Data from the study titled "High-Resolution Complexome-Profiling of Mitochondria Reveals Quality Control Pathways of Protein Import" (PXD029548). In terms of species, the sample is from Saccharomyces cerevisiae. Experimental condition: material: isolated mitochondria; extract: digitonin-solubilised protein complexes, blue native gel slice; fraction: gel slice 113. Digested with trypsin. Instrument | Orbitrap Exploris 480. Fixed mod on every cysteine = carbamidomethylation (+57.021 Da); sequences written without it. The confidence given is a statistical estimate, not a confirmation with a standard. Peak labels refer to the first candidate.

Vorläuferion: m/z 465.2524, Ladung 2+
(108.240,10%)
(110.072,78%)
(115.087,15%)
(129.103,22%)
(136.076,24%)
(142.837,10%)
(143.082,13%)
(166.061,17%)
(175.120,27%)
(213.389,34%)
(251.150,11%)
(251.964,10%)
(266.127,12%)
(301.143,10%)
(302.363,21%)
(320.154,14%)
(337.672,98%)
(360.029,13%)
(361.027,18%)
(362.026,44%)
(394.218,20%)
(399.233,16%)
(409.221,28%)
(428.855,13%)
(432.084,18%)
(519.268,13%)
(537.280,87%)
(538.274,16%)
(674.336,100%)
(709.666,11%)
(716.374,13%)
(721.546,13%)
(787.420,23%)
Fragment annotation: y1 = 175.12; y3 = 409.22; y4 = 537.28; y5 = 674.34; y5(2+) = 337.67; y6 = 787.42; y6(2+) = 394.22; b2 = 143.08; y4-H2O = 519.27; a2 = 115.09; IH internal = 251.15; HQ internal = 266.13; imm(H) = 110.07; imm(Y) = 136.08
Rank 1: AAIHQYAR
Assignment confidence: very strong, 99%
Alternatives: none found
Formula: C41H64N14O11; Precursor mass error: +2.5 ppm; Backbone bonds with an ion: 5 of 7; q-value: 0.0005; Order not shown by the fragments: Y6-A7